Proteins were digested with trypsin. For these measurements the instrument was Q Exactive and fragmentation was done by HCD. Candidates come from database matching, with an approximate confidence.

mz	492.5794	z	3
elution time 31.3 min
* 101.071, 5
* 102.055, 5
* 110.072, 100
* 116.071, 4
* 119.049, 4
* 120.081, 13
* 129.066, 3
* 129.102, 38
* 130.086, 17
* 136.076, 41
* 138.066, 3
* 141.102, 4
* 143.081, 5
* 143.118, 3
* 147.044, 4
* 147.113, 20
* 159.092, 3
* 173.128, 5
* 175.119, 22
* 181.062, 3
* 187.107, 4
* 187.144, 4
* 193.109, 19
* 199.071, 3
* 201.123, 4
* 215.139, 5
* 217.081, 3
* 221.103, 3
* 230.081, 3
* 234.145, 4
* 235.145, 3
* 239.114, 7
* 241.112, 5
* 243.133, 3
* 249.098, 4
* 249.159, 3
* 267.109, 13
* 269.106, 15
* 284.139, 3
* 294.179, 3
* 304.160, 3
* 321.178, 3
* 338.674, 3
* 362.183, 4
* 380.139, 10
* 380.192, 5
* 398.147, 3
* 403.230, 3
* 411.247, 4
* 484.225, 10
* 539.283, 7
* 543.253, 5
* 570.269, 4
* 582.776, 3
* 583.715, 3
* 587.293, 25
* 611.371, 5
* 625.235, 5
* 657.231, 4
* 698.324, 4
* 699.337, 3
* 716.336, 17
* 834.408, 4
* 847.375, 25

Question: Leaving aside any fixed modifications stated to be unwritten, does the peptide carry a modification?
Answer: No reportable modification.

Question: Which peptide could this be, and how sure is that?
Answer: HELYVGTHTGSFK
P(correct): 99%

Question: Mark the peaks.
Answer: imm(H) = 110.072, imm(Y) = 136.076, y1-H2O = 129.102, y1 = 147.113, y1-NH3 = 130.086, b2 = 267.109, imm(F) = 120.081, a2 = 239.114, y5 = 539.283, b4 = 543.253, imm(E) = 102.055, b3 = 380.192, internal EL-CO = 215.139, y8 = 834.408, b3-H2O = 362.183, b2-H2O = 249.098, y2 = 294.179, b6 = 699.337, y6++ = 338.674, internal EL = 243.133, b11-H2O++ = 582.776

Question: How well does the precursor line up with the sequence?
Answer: Theoretical m/z 492.5808; mass error -2.8 ppm.

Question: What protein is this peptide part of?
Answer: LD47540p (l(2)k09848, Q7K4B2), residues 17 to 29.

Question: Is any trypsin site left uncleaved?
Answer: No missed cleavages.

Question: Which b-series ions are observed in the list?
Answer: b2, b3, b4 and b6.